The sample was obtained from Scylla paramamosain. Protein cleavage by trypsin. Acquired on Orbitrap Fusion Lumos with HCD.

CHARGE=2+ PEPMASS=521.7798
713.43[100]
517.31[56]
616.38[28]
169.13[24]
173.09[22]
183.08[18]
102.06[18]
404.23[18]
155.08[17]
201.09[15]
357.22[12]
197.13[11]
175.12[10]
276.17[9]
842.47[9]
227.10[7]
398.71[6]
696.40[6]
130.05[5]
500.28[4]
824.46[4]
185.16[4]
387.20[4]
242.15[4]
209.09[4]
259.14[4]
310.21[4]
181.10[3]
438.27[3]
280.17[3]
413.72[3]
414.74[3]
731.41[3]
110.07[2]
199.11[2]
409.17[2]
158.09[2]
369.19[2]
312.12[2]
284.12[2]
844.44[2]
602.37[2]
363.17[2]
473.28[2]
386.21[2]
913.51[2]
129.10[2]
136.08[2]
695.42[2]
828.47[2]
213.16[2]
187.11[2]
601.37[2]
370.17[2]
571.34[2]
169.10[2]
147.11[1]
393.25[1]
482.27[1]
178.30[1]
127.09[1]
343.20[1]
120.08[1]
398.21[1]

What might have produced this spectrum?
{"EAEPVLQTR": "99%"}

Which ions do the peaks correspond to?
102.06 a1, 158.09 y1-NH3, 169.13 PV-CO internal, 173.09 a2, 175.12 y1, 183.08 b2-H2O, 185.16 VL-CO internal, 197.13 PV internal, 199.11 EP-CO internal, 201.09 b2, 209.09 EP-H2O internal, 213.16 VL internal, 227.10 EP internal, 242.15 LQ internal, 259.14 y2-NH3, 276.17 y2, 310.21 PVL internal, 312.12 b3-H2O, 343.20 LQT internal, 357.22 y6 2+, 386.21 y3-H2O, 387.20 y3-NH3, 404.23 y3, 409.17 b4-H2O, 438.27 PVLQ internal, 500.28 y4-NH3, 517.31 y4, 616.38 y5, 695.42 y6-H2O, 696.40 y6-NH3, 713.43 y6, 824.46 y7-H2O, 842.47 y7, 913.51 y8

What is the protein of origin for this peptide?
Globin domain-containing protein (O3P69_006934, A0AAW0U1K1), residues 74 to 82.

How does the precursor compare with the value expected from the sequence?
With a calculated m/z of 521.7800, the error comes to -0.4 ppm.